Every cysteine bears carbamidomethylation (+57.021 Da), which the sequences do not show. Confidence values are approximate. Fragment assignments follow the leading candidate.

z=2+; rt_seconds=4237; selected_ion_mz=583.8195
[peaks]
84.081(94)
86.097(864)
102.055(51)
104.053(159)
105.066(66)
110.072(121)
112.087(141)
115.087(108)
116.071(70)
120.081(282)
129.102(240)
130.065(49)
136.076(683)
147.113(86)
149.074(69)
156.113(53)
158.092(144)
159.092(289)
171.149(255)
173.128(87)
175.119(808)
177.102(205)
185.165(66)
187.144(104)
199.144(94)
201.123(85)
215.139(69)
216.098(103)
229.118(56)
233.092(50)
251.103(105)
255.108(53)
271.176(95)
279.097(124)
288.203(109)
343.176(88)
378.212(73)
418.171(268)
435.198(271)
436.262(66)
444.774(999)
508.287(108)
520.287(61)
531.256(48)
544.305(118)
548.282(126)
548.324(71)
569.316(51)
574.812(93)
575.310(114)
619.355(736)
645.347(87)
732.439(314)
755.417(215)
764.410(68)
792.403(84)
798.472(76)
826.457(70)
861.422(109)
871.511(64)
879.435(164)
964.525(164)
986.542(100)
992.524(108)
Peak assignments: 175.12 = y1 +R, 288.20 = y2 +I, 619.36 = y5 +PFS, 732.44 = y6 +L, 444.77 = y7²⁺ +R, 279.10 = b2 +YD, 435.20 = b3 +R, 548.28 = b4 +L, 792.40 = b6 +PF, 879.44 = b7 +S, 992.52 = b8 +I, 158.09 = y1-NH3, 271.18 = y2-NH3, 871.51 = y7-NH3, 436.26 = y7-NH3²⁺, 986.54 = y8-NH3, 418.17 = b3-NH3, 531.26 = b4-NH3, 861.42 = b7-H2O, 251.10 = a2, 520.29 = a4, 764.41 = a6, 964.53 = a8, 574.81 = p-H2O²⁺, 575.31 = p-NH3²⁺, 173.13 = int(SI-CO), 201.12 = int(SI), 86.10 = imm. L/I, 112.09 = imm. R-NH3, 120.08 = imm. F, 136.08 = imm. Y
Candidate peptides:
1. YDRLPFSIR (prob. 0.99)
Calculated mass: 1165.6244 Da
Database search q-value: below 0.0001

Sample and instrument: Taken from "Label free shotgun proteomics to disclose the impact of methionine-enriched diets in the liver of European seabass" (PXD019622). The biological material was derived from Dicentrarchus labrax. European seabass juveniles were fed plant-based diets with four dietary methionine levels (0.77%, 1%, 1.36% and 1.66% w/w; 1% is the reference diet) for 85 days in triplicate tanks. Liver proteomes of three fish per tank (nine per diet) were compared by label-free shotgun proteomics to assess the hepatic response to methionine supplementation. Sample details: material: liver; time: 85 days of feeding. Digestion of the proteins employed trypsin. Analysis was carried out on Q Exactive.